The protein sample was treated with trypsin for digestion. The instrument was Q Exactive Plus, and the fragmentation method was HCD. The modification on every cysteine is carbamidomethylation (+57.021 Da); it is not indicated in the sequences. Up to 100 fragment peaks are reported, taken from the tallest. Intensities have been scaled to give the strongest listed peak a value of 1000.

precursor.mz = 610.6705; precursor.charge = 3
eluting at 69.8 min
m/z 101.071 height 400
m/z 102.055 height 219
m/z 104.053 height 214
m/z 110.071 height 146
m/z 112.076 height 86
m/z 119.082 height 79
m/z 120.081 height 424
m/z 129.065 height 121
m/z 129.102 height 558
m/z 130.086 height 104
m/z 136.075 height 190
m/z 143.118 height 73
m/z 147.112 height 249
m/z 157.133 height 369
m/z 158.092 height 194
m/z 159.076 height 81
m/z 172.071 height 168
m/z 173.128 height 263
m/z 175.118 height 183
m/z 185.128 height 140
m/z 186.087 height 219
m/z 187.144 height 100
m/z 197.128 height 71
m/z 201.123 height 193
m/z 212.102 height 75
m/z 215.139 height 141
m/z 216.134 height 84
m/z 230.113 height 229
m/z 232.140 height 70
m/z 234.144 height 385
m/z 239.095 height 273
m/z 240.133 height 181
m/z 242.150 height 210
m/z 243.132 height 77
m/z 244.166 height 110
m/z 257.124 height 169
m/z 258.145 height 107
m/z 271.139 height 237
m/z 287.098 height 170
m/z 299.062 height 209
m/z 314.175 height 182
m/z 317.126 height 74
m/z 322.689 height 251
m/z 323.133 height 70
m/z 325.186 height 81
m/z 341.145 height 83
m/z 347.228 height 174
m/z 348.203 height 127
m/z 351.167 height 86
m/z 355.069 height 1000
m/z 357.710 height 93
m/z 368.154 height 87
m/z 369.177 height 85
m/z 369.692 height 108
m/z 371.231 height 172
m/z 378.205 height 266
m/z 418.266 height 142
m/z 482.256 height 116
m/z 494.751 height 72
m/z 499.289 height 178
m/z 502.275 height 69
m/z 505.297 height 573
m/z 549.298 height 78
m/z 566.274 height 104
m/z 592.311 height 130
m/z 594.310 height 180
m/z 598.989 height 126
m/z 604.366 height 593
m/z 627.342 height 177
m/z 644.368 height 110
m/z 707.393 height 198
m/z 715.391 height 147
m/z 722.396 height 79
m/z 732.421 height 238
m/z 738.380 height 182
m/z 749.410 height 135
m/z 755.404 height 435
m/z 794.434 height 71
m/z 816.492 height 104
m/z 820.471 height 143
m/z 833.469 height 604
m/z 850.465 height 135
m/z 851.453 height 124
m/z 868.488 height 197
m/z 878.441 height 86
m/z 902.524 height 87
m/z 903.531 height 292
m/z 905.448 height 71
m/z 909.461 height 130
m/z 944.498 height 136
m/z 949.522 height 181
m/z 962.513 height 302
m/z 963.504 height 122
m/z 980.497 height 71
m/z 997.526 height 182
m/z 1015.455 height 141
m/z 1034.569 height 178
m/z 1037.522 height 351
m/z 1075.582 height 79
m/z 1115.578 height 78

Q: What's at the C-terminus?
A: That is lysine (K).

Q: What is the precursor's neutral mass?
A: 1828.990 Da, found by subtracting 1.00728 from the m/z and multiplying the difference by 3.

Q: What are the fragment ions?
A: 147.112 is y1 +K; 234.144 is y2 +S; 347.228 is y3 +L; 418.266 is y4 +A; 505.297 is y5 +S; 604.366 is y6 +V; 732.421 is y7 +Q; 833.469 is y8 +T; 962.513 is y9 +E; 851.453 is y15²⁺; 258.145 is b2 +KE; 371.231 is b3 +L; 499.289 is b4 +Q; 627.342 is b5 +Q; 314.175 is b5²⁺; 755.404 is b6 +Q; 378.205 is b6²⁺; 868.488 is b7 +L; 997.526 is b8 +E; 129.102 is y1-H2O; 130.086 is y1-NH3; 216.134 is y2-H2O; 201.123 is y4-NH3²⁺; 715.391 is y7-NH3; 357.710 is y7-H2O²⁺; 944.498 is y9-H2O; 240.133 is b2-H2O; 482.256 is b4-NH3; 738.380 is b6-NH3; 369.692 is b6-NH3²⁺; 980.497 is b8-NH3; 101.071 is Imm-Q; 102.055 is Imm-E

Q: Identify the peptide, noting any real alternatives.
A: KELQQQLETQVSALSK
ID confidence: very high, 99%

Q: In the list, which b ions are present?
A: b2, b3, b4, b5, b6, b7 and b8.